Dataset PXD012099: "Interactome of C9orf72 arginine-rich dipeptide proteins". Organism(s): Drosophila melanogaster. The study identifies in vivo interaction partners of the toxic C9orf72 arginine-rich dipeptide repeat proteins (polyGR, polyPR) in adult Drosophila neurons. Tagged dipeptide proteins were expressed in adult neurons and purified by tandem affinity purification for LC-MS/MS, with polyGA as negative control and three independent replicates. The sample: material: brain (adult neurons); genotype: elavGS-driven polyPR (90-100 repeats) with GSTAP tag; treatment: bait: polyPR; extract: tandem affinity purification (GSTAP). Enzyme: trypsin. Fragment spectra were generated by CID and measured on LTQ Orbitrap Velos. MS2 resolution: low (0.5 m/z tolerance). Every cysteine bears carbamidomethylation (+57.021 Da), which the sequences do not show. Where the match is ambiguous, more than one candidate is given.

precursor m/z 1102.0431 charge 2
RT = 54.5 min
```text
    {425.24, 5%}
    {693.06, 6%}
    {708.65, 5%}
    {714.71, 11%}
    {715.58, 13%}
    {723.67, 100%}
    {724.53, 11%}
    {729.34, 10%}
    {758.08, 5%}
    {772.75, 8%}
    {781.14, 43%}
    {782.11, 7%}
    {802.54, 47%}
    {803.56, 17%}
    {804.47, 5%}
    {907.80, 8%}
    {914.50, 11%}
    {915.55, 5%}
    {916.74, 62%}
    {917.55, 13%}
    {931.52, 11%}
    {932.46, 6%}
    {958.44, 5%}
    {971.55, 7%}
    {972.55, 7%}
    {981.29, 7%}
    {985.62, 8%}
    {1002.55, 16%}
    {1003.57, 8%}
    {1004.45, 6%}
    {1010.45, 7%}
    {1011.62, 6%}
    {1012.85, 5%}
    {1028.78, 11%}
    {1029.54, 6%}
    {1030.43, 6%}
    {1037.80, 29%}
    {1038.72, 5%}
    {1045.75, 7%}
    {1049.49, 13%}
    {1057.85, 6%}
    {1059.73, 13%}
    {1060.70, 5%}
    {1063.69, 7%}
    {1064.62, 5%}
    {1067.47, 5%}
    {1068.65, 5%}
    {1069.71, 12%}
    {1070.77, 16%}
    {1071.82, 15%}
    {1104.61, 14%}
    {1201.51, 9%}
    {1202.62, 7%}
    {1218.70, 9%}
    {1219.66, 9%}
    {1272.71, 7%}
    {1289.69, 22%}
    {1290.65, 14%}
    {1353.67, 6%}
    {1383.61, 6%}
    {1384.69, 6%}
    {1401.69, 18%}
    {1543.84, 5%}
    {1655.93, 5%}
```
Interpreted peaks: 715.58 -> y6, 802.54 -> y7 +S, 931.52 -> y8 +E, 1002.55 -> y9 +A, 1218.70 -> y11 +DT, 1289.69 -> y12 +A, 723.67 -> y13++ +R, 781.14 -> y14++ +D, 916.74 -> y17++ +AAE, 1037.80 -> y19++ +LE, 914.50 -> b8, 1201.51 -> b11 +ADT, 1401.69 -> b13 +AE, 1543.84 -> y14-NH3, 1028.78 -> y19-H2O++, 425.24 -> b4-H2O, 1383.61 -> b13-H2O, 1384.69 -> b13-NH3, 803.56 -> y7 M+1, 915.55 -> b8 M+1, 932.46 -> y8 M+1, 1003.57 -> y9 M+1, 1202.62 -> b11 M+1, 1290.65 -> y12 M+1
Candidates, best first:
1) ELEAAEDRADTAESSLNIIR (confidence 0.98)
Mods: none
Theoretical neutral mass: 2202.0764 Da
Cleavages seen: 10 of 19
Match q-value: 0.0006
Protein match: Paramyosin, long form (Prm, P35415)
Residues: 832-851
Organism: Drosophila melanogaster